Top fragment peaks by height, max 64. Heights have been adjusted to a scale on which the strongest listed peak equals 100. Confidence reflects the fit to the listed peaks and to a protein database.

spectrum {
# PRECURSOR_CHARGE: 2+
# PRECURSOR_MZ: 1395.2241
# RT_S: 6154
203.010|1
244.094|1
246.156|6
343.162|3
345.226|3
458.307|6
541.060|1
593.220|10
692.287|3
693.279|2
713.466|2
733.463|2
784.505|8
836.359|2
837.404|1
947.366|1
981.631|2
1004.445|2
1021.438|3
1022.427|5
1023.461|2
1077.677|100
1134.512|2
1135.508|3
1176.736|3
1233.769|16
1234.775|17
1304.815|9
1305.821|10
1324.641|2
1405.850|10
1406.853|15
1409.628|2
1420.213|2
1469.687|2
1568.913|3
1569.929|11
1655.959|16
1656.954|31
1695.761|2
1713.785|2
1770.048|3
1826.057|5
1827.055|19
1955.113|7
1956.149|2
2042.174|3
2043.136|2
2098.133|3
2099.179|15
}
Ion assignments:
246.156: y_2 +AR
345.226: y_3 +V
458.307: y_4 +L
713.466: y_7 +AAI
784.505: y_8 +A
1077.677: y_11 +PPV
1176.736: y_12 +V
1233.769: y_13 +G
1304.815: y_14 +A
1405.850: y_15 +T
1568.913: y_16 +Y
1655.959: y_17 +S
1826.057: y_19 +GI
593.220: b_5
692.287: b_6 +V
1134.512: b_11
947.366: b_9-NH3
1695.761: b_17-NH3
244.094: NE internal
343.162: NEV internal
1135.508: b_11 iso1
1234.775: y_13 iso1
1305.821: y_14 iso1
1406.853: y_15 iso1
Match: DAYNEVGSQGISYTAGVPPVAAAILVAR [confident]
Precursor error: -2.1 ppm; Backbone bonds with an ion: 15 of 27; Source protein: Carboxynorspermidine dehydrogenase (Pden_2955, A1B695); Species: Paracoccus denitrificans; Precursor neutral mass: 2788.434 Da; Order not shown by the fragments: D1-E5, G7-Q9, G10-I11, P18-V20, A22-I24, A27-R28

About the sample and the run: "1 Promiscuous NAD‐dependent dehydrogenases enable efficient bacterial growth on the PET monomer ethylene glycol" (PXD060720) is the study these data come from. The sample was prepared from Paracoccus denitrificans SD1. Protein cleavage by trypsin. Acquired on Orbitrap Exploris 480 with HCD.